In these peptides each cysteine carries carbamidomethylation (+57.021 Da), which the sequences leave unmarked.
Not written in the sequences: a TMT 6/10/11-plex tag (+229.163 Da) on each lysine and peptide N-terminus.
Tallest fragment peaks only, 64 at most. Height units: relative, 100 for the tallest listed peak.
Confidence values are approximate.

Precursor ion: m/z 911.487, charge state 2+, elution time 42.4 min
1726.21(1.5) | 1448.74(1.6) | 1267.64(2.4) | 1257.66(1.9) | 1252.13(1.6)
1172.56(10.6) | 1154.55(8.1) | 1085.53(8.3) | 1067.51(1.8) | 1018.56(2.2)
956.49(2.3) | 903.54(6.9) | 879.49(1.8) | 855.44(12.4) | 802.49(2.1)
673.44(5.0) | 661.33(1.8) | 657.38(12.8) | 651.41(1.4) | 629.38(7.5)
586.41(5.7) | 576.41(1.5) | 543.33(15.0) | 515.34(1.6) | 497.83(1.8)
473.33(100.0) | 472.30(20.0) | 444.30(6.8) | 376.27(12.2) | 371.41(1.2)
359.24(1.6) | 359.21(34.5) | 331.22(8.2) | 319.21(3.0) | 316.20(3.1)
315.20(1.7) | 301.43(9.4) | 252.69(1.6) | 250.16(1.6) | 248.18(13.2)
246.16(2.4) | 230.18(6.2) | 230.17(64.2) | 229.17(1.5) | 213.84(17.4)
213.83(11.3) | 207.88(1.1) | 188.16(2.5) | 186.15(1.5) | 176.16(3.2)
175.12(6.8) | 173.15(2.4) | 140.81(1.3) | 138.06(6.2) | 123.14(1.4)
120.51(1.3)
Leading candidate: ELANM(+15.99)DTESIPK
Estimated confidence: 99%
Molecular formula: C72[13C]8H134N16[15N]2O27S; Calculated mass: 1820.9596 Da; Matched intensity: 73%; Backbone bonds with an ion: 11 of 11; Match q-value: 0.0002; Source protein: G-protein coupled receptor-associated sorting protein 1 (Gprasp1, Q5U4C1)
Marked peaks: 376.27 y1, 473.33 y2, 586.41 y3, 673.44 y4, 802.49 y5, 903.54 y6, 1018.56 y7, 359.21 b1, 472.30 b2, 543.33 b3, 657.38 b4, 855.44 b6-CH4SO, 956.49 b7-CH4SO, 1085.53 b8-CH4SO, 1172.56 b9-CH4SO, 331.22 a1, 444.30 a2, 515.34 a3, 629.38 a4, 879.49 precursor-CH4SO²⁺, 230.17 tag ion

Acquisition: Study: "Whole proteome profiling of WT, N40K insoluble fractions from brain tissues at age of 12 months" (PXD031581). The sample originates from Mus musculus. Recorded for this sample: run type: fraction series; material: hippocampus; time: 12 months of age; extract: RIPA-insoluble fraction (8 M urea, 2% SDS); tmt mix: wild type and N40K transgenic; fraction: 35. Digested with trypsin. Instrument: Q Exactive HF, HCD.